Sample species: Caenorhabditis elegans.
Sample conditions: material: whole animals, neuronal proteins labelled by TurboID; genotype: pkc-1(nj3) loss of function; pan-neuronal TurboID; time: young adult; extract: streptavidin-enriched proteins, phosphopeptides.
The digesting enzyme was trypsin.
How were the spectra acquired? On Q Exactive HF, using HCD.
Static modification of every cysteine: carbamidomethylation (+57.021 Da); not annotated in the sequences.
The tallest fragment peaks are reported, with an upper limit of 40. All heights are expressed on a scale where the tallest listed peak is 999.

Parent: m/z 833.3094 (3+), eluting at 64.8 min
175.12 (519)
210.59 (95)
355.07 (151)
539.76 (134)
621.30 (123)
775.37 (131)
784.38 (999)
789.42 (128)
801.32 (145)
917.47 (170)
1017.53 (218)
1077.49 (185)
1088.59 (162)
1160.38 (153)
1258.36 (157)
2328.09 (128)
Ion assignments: [(175.12, "y1 +R"), (789.42, "y6"), (917.47, "y7 +Q"), (1077.49, "y8 +C"), (1258.36, "b10"), (1160.38, "b10-98")]
Peptide: KEES[Phospho]DDDDEDYCQEEEVKR
Confidence: 90%
PTMs: phosphorylation on S4; Mass error: -1.9 ppm; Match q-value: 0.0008